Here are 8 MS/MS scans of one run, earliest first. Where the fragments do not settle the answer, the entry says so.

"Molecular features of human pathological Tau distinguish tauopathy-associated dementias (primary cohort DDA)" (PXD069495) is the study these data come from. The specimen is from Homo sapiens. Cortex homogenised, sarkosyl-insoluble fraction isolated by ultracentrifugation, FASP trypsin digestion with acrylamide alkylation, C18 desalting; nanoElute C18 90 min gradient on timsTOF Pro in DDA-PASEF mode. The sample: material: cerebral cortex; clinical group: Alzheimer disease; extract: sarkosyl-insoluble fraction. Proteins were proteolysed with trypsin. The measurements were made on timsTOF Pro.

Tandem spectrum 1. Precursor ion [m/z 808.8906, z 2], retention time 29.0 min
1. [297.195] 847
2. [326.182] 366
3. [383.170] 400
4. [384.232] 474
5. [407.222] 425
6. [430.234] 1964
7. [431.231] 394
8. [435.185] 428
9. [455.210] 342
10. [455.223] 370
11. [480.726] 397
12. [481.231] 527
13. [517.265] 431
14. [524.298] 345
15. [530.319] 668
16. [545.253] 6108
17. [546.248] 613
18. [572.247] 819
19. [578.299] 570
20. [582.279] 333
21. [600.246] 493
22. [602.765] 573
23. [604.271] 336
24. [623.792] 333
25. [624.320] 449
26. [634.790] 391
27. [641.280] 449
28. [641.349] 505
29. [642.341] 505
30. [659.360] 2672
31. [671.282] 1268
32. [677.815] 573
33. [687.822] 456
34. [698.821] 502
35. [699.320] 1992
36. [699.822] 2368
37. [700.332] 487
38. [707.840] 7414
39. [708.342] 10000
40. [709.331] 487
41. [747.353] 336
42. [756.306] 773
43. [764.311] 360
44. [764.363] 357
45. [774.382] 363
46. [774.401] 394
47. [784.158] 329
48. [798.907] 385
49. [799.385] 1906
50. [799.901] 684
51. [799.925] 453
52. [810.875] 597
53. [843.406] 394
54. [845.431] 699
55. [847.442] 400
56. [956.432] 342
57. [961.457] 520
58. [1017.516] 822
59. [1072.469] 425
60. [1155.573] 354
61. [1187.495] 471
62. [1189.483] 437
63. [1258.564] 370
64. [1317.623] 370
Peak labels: 430.234 (y(4)) | 517.265 (y(5) +S) | 845.431 (y(9)) | 1017.516 (y(11) +AT) | 1317.623 (y(13) +YH) | 707.840 (y(14)(2+) +P) | 600.246 (b(5)) | 671.282 (b(6) +A) | 572.247 (a(5)) | 297.195 (internal-PAK) | 708.342 (y(14)(2+)+i)
Putative peptide: SDPYHATSGALSPAKD (prob. 0.40)
Measured neutral mass: 1615.767 Da

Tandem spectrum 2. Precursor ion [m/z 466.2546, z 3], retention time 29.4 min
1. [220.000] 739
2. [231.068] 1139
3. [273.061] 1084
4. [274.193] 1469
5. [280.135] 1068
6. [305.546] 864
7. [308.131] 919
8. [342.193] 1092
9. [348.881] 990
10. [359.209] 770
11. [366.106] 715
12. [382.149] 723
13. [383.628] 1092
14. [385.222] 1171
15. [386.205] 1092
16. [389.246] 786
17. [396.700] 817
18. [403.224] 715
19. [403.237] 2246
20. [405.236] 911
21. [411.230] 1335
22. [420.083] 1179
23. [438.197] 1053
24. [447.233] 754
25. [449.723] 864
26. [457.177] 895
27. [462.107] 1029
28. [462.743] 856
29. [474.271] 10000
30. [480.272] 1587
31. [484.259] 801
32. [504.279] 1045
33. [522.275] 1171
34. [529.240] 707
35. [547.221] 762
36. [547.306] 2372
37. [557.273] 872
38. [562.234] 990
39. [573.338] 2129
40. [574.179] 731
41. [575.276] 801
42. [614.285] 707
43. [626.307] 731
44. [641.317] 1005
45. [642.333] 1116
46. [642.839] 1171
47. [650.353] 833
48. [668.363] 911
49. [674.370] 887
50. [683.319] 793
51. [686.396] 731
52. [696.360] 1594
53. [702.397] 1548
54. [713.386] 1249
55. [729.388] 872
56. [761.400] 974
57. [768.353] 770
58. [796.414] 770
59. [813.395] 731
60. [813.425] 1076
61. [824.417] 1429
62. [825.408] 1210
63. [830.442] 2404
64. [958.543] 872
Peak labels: 474.271 (y(4)) | 573.338 (y(5) +V) | 830.442 (y(7) +EQ) | 958.543 (y(8) +K) | 642.333 (y(11)(2+) +D(-h2o)EV) | 696.360 (b(6)) | 824.417 (b(7) +Q) | 385.222 (y(3)-H2O) | 386.205 (y(3)-NH3) | 342.193 (y(6)-H2O(2+)) | 668.363 (a(6)) | 642.839 (y(11)(2+)+i)
Putative peptide: LD(-h2o)EVKEQVAEVR (prob. 0.50); or LDE(-h2o)VKEQVAEVR (prob. 0.35)
Organism: Homo sapiens
Measured neutral mass: 1395.742 Da

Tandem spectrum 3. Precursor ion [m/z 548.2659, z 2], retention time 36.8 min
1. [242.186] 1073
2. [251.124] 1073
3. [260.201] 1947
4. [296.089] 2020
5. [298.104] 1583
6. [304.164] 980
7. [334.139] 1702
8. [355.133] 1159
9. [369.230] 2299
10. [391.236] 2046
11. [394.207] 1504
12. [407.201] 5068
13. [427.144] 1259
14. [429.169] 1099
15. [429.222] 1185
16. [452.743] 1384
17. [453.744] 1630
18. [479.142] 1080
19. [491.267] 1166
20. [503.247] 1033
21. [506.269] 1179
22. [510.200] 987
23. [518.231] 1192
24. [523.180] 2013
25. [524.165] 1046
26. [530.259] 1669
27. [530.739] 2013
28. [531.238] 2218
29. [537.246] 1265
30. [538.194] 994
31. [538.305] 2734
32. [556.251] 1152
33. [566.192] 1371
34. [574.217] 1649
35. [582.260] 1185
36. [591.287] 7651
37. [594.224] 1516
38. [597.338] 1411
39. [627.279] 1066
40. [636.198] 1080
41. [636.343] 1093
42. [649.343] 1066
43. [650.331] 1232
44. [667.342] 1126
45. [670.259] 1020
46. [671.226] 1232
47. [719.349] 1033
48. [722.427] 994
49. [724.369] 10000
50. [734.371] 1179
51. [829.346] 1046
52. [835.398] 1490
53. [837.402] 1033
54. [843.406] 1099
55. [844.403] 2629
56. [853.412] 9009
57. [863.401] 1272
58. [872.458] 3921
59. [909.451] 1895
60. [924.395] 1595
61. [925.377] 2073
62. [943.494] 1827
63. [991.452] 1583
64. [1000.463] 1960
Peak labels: 260.201 (y(2) +LK) | 391.236 (y(3) +M) | 538.305 (y(4) +F) | 667.342 (y(5) +E) | 724.369 (y(6) +G) | 853.412 (y(7) +E) | 429.169 (b(4)) | 242.186 (y(2)-H2O) | 649.343 (y(5)-H2O) | 650.331 (y(5)-NH3) | 835.398 (y(7)-H2O) | 334.139 (internal-GEF)
Putative peptide: NQEGEFMLK (prob. 0.99)
Mods: none
Calculated mass: 1094.5066 Da
Organism: Homo sapiens
Measured neutral mass: 1094.517 Da
Termini: one end was not made by the enzyme
Residues the ladder does not order: N1-Q2, L8-K9

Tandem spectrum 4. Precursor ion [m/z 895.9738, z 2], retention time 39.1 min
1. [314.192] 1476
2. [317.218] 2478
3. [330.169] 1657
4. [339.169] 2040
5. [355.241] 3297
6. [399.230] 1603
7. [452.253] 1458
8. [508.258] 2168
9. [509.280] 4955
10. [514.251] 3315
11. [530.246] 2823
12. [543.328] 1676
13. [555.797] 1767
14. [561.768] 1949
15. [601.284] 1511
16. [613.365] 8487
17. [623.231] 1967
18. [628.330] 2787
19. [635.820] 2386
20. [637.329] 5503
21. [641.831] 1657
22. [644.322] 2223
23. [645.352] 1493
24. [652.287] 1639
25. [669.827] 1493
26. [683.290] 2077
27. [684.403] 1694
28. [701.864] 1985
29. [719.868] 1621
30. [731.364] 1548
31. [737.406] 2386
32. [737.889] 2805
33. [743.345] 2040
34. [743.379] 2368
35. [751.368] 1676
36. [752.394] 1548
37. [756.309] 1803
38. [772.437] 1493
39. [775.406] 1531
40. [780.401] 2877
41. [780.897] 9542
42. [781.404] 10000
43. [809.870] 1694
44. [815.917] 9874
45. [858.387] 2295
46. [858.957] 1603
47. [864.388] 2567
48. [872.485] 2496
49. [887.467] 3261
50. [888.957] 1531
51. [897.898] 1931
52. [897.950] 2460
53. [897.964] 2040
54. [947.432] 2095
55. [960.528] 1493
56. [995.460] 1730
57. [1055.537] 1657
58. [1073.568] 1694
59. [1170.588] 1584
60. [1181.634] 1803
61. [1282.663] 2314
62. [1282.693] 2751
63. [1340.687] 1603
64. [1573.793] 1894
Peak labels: 452.253 (y(4)) | 509.280 (y(5) +G) | 637.329 (y(6) +Q) | 775.406 (y(14)(2+)) | 1055.537 (b(9)) | 1282.663 (b(11) +VQ) | 641.831 (b(11)(2+)) | 1573.793 (b(14) +GYA) | 743.379 (b(13)-NH3(2+)) | 887.467 (precursor-NH3(2+))
Putative peptide: LQIVTNRDDVQGYAAK (prob. 0.40)
Measured neutral mass: 1789.933 Da

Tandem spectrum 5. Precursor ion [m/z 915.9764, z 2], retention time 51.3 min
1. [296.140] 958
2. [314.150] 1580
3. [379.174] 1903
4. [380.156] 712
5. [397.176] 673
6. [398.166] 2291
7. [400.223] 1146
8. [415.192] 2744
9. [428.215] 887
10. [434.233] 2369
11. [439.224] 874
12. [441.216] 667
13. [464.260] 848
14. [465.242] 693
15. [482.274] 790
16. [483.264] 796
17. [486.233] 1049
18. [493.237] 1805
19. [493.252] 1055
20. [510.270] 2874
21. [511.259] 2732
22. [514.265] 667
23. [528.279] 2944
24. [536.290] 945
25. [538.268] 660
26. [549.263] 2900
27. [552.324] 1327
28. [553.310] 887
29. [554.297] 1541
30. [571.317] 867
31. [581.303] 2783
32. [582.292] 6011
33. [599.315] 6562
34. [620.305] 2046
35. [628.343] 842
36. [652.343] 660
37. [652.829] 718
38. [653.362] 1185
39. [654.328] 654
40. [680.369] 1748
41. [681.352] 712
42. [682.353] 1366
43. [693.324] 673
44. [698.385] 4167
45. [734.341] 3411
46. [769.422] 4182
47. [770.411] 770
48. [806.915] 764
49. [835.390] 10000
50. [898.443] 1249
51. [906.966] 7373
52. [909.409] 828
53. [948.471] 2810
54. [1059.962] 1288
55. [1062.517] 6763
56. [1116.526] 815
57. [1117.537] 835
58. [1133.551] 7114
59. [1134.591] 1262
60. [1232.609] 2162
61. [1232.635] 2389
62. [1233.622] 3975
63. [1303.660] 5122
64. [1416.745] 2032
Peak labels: 434.233 (y(4)) | 549.263 (y(5) +D) | 620.305 (y(6) +A) | 734.341 (y(7) +N) | 835.390 (y(8) +T) | 948.471 (y(9) +I) | 1062.517 (y(10) +N) | 1133.551 (y(11) +A) | 1232.635 (y(12) +V) | 1303.660 (y(13) +A) | 652.343 (y(13)(2+)) | 1416.745 (y(14) +L) | 314.150 (b(3) +QNA) | 415.192 (b(4) +T) | 528.279 (b(5) +L) | 599.315 (b(6) +A) | 698.385 (b(7) +V) | 769.422 (b(8) +A) | 1116.526 (y(11)-NH3) | 296.140 (b(3)-H2O) | 397.176 (b(4)-H2O) | 398.166 (b(4)-NH3) | 510.270 (b(5)-H2O) | 511.259 (b(5)-NH3) | 581.303 (b(6)-H2O) | 582.292 (b(6)-NH3) | 680.369 (b(7)-H2O) | 681.352 (b(7)-NH3) | 571.317 (a(6)) | 906.966 (precursor-H2O(2+)) | 1117.537 (y(11)-NH3+i)
Putative peptide: QNATLAVANITNADSATR (prob. 0.99)
Mods: none
Calculated mass: 1829.9232 Da
Organism: Homo sapiens
Measured neutral mass: 1829.938 Da
Termini: one end was not made by the enzyme
Residues the ladder does not order: Q1-A3, S15-R18

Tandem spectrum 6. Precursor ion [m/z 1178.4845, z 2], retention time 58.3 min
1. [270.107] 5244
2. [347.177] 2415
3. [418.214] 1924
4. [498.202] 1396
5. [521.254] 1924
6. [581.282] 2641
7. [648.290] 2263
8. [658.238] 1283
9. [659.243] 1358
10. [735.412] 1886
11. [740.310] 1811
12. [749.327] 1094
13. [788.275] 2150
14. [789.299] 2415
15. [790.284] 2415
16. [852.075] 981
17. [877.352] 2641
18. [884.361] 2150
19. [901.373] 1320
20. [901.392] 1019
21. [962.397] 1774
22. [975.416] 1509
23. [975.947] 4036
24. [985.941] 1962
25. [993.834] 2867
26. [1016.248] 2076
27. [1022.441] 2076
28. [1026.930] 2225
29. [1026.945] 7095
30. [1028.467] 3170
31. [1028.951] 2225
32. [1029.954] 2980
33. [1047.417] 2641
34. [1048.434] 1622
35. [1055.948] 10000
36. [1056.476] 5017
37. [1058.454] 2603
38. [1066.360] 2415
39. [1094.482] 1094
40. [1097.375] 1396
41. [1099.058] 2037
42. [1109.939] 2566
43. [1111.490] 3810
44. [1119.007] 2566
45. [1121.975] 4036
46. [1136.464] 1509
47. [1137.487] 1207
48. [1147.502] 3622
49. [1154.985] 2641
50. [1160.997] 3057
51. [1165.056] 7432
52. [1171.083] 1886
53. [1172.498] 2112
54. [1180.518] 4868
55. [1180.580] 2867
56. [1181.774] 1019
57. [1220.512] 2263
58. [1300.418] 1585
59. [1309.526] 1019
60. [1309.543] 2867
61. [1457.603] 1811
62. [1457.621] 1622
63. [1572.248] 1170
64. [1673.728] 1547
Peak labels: 877.352 (y(9)) | 1136.464 (y(12) +GTT) | 1055.948 (y(22)(2+)) | 788.275 (b(8)) | 901.373 (b(9) +L) | 1048.434 (b(10) +F) | 1220.512 (b(12) +GD) | 1047.417 (y(22)-NH3(2+)) | 884.361 (b(9)-NH3)
Putative peptide: NMPGDSADLFGDGTTEDGSAAN(deam)GR (prob. 0.35)
Measured neutral mass: 2354.954 Da

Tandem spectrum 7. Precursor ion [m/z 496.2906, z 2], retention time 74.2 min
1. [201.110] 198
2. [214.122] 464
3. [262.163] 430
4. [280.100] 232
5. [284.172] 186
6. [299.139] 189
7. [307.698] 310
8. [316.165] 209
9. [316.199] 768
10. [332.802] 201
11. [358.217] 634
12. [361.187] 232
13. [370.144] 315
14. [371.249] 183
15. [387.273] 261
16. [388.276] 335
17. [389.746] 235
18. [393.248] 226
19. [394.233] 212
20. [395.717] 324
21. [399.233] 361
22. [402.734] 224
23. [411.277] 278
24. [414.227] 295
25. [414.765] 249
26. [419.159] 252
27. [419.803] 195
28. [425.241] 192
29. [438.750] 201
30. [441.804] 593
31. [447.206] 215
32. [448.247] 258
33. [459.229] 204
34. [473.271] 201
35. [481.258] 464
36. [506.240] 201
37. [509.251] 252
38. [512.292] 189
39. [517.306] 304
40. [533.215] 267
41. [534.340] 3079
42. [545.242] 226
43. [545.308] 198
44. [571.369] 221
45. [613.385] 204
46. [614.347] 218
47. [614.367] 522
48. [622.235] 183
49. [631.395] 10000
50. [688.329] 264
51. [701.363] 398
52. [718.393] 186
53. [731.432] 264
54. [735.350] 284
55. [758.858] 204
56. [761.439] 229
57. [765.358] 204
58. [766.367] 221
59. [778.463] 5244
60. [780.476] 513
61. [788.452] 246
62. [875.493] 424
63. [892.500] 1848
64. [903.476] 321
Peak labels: 387.273 (y(3) +LVR) | 534.340 (y(4) +F) | 631.395 (y(5) +P) | 316.199 (y(5)(2+)) | 778.463 (y(6) +F) | 892.500 (y(7) +N) | 214.122 (b(2) +VN) | 361.187 (b(3) +F) | 718.393 (b(6) +PFL) | 517.306 (y(4)-NH3) | 614.367 (y(5)-NH3) | 761.439 (y(6)-NH3) | 875.493 (y(7)-NH3) | 701.363 (b(6)-NH3) | 506.240 (internal-NFPF)
Putative peptide: VNFPFLVR (prob. 0.99)
Mods: none
Calculated mass: 990.5651 Da
Organism: Homo sapiens
Measured neutral mass: 990.567 Da
Termini: one end was not made by the enzyme
Residues the ladder does not order: V7-R8

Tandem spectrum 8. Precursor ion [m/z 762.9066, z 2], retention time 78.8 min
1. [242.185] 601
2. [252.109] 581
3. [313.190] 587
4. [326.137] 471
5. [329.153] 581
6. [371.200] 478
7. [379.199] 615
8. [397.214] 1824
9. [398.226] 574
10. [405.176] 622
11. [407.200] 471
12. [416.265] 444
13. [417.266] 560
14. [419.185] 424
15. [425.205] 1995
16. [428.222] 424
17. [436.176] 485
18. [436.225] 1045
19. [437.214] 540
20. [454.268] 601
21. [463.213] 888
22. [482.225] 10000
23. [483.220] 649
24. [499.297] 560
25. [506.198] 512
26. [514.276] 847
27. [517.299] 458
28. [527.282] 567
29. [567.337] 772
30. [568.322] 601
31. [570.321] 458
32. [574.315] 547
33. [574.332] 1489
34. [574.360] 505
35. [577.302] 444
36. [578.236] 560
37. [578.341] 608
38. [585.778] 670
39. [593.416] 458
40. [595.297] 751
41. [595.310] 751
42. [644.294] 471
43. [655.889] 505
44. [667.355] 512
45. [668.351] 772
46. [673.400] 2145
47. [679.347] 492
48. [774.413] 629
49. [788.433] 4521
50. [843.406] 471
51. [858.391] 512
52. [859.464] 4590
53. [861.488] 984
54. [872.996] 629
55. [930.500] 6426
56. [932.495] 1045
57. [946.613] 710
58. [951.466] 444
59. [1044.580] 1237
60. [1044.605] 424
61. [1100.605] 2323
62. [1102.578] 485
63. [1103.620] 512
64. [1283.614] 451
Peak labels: 416.265 (y(3) +LQR) | 574.332 (y(5) +GT) | 673.400 (y(6) +V) | 788.433 (y(7) +D) | 859.464 (y(8) +A) | 930.500 (y(9) +A) | 1100.605 (y(11) +GL) | 326.137 (b(3) +(pyro)-EVD) | 425.205 (b(4) +V) | 482.225 (b(5) +G) | 595.310 (b(6) +L) | 499.297 (y(4)-H2O) | 577.302 (b(6)-H2O) | 313.190 (internal-GLAA)
Putative peptide: (pyro)-EVDVGLAADVGTLQR (prob. 0.75)
Measured neutral mass: 1523.799 Da